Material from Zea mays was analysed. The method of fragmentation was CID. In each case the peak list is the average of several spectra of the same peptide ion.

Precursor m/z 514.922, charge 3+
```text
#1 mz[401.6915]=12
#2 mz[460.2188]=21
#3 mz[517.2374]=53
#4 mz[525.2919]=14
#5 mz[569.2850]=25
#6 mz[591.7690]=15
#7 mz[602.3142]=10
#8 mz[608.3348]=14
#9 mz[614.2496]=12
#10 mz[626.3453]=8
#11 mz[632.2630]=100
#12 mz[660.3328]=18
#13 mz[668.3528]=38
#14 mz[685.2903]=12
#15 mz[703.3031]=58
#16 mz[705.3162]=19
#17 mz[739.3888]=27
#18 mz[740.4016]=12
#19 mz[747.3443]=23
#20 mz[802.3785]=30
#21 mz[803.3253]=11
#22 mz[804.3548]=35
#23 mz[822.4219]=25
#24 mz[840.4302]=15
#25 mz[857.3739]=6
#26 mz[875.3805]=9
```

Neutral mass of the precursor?
By the relation M = (m/z − 1.00728) × 3, M is 1541.744 Da.

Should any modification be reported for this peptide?
None to report.

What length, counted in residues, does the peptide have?
Number of residues: 15.

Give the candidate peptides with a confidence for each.
DVKPEVATADGGNNR - 99%

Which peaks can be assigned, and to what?
460.2188 is y4; 517.2374 is y5; 632.2630 is y6; 703.3031 is y7; 804.3548 is y8; 875.3805 is y9; 569.2850 is b5; 668.3528 is b6; 739.3888 is b7; 840.4302 is b8; 614.2496 is y6-18; 685.2903 is y7-18; 857.3739 is y9-18; 591.7690 is y12-18^2+; 822.4219 is b8-18; 740.4016 is b7 iso1

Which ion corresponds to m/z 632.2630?
m/z 632.2630 is y6: the last 6 residues (DGGNNR), charge 1+.